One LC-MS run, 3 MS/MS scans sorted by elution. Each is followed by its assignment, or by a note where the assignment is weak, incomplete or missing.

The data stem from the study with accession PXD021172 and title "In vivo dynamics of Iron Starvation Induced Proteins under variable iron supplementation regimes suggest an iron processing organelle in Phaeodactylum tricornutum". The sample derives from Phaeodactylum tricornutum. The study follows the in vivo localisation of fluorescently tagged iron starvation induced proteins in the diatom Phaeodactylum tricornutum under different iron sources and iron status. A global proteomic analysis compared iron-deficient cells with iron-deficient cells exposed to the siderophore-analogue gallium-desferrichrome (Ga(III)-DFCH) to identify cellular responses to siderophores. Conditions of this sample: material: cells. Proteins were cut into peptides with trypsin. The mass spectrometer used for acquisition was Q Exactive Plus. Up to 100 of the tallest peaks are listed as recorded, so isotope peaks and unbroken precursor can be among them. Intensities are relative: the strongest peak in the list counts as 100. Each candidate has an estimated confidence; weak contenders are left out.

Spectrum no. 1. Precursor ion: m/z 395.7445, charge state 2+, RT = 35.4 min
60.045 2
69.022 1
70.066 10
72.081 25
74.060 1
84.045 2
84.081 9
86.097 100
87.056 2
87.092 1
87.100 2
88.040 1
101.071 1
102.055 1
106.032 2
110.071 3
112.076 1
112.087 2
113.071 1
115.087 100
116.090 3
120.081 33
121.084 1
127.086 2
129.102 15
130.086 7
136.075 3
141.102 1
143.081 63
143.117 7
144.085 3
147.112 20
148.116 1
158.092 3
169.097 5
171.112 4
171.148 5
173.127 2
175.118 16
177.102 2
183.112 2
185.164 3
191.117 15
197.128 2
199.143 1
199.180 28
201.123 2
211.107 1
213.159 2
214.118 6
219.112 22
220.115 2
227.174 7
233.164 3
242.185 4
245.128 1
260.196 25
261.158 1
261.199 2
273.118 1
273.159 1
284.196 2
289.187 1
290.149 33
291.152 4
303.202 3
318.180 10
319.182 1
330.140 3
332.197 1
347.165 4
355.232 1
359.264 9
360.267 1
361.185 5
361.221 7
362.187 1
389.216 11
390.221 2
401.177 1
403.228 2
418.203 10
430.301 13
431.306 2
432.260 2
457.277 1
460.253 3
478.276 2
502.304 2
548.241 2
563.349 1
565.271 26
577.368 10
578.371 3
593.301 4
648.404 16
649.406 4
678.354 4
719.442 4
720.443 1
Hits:
1. AAAFAVLK (prob. 0.99)
Mass error: -0.5 ppm
Explained intensity: 75%
Protein match: Clathrin heavy chain linker core motif domain-containing protein (PTTT1_LOCUS16091, A0A8J9S407)
Residues: 182-189
Explained peaks: imm L/I 86.097, a2 115.087, b2 143.081, AAF internal 290.149, imm F 120.081, y2 260.196, imm V 72.081, AF internal 219.112, y1 147.112, y6 648.404, y1-H2O 129.102, AF-CO internal 191.117, y4 430.301, AFAV internal 389.216, y5 577.368, FAV internal 318.180, imm K-NH3 84.081, y3 359.264, y1-NH3 130.086, AV-CO internal 143.117, b3 214.118, b4 361.185, AV internal 171.112, y6 13C 649.406, y2-H2O 242.185, y7 719.442, AAF internal 13C 291.152, VL-CO internal 185.164, a2 13C 116.090, y5 13C 578.371, b2 13C 144.085, y2 13C 261.199, imm L/I 13C 87.100, AVL internal 284.196, AFAV internal 13C 390.221, y4 13C 431.306, VL internal 213.159, AF internal 13C 220.115, y7 13C 720.443, y5^2 289.187, imm F 13C 121.084, b4 13C 362.187, y1 13C 148.116, FAV internal 13C 319.182, y3 13C 360.267

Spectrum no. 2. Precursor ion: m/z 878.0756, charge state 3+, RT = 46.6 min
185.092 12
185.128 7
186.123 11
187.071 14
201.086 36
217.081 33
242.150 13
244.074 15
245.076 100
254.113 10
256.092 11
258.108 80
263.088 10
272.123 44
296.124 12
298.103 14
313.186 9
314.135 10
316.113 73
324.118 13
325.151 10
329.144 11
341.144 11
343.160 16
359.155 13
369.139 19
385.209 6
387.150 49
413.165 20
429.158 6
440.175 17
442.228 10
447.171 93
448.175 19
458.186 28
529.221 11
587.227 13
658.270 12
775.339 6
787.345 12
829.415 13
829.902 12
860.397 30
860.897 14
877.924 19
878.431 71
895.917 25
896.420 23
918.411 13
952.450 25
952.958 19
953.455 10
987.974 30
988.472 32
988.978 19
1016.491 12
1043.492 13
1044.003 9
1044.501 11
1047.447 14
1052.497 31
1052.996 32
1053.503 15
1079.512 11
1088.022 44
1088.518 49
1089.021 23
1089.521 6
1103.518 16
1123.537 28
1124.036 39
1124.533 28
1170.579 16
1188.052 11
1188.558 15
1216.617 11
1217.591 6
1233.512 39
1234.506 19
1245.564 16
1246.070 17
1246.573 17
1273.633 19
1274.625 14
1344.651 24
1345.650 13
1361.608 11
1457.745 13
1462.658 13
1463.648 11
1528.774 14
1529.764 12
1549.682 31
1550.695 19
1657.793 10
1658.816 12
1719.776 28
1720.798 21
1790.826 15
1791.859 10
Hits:
1. AADEAAEALAGLSTKGEEKAEE[+14.0157]PSED (prob. 0.70)
2. AADEAAEALAGLSTKGEEK[+14.0157]AEEPSED (prob. 0.15)
3. AADEAAEALAGLSTKGEEKAE[+14.0157]EPSED (prob. 0.05)
Positional isomers that this scan does not fully resolve.
Protein match: RanBD1 domain-containing protein (PTTT1_LOCUS1947, A0A8J9T4H2)
Residues: 138-163
Explained peaks under the best match: y2-H2O 245.076, y4 447.171, b3 258.108, ADE internal 316.113, y21^2 13C 1088.518, b4 387.150, y21^2 1088.022, EAA internal 272.123, y11 1233.512, y22^2 13C 1124.036, EA internal 201.086, SE internal 217.081, y19^2 13C 988.472, y20^2 13C 1052.996, y14 1549.682, y20^2 1052.497, y19^2 987.974, y16^2 860.397, y22^2 13C2 1124.533, y22^2 1123.537, y16 1719.776, b5 458.186, y18^2 952.450, y17^2 895.917, y17^2 13C 896.420, y21^2 13C2 1089.021, y11 13C 1234.506, y18^2 13C 952.958, y19^2 13C2 988.978, b4-H2O 369.139, y4 13C 448.175, y14 13C 1550.695, y24^2 13C2 1246.573, y24^2 13C 1246.070, b5-H2O 440.175, y24^2 1245.564, AAEA internal 343.160, b13 1170.579, y17 1790.826, y20^2 13C2 1053.503, y23^2 13C 1188.558, y16^2 13C 860.897, ADE-H2O internal 298.103, AD internal 187.071, y9 1047.447, y20-H2O^2 1043.492, y13 1462.658, a4 359.155, y8 918.411, LAG internal 242.150, b7 658.270, PS internal 185.092, PSE-H2O internal 296.124, y21-NH3^2 1079.512, KG internal 186.123, y23^2 1188.052, y12 1361.608, b6 529.221, y20-H2O^2 13C2 1044.501, y18^2 13C2 953.455, EAA-H2O internal 254.113, y2 263.088, PSE internal 314.135, y20-H2O^2 13C 1044.003, ALAG internal 313.186, AL internal 185.128, AEAL internal 385.209, y14^2 775.339, y21^2 13C3 1089.521, y4-H2O 429.158

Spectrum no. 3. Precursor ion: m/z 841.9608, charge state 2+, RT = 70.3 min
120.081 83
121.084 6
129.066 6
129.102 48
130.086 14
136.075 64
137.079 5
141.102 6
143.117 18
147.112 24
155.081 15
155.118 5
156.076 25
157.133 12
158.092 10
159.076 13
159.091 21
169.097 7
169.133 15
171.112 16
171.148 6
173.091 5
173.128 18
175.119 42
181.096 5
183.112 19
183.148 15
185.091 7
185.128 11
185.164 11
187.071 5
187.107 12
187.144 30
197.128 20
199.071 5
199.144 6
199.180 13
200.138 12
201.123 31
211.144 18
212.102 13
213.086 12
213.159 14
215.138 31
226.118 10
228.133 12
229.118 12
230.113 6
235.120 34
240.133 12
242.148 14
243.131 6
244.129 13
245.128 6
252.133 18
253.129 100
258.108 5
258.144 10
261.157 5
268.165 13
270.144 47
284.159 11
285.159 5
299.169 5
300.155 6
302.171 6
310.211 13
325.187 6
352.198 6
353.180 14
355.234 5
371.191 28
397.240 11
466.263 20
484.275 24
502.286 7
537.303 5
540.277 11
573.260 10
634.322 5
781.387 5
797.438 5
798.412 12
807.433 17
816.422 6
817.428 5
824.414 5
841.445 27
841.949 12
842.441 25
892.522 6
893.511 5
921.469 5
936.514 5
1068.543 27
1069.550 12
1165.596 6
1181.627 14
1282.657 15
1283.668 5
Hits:
1. LSSLTIFNGPLTSVPH (prob. 0.99)
Mass error: +1.9 ppm
Explained intensity: 34%
Protein match: Uncharacterized protein (PTTT1_LOCUS49357, A0A8J9XCC0)
Residues: 118-133
Explained peaks: y2 253.129, imm F 120.081, b3-H2O 270.144, y2-H2O 235.120, b2 201.123, y10 1068.543, y1 156.076, b5-H2O 484.275, b2-H2O 183.112, a2 173.128, y8 807.433, y11 1181.627, GPL internal 268.165, y10 13C 1069.550, SVP internal 284.159, y5 540.277, b5 502.286, y3 352.198, imm F 13C 121.084, SLT internal 302.171, y9 921.469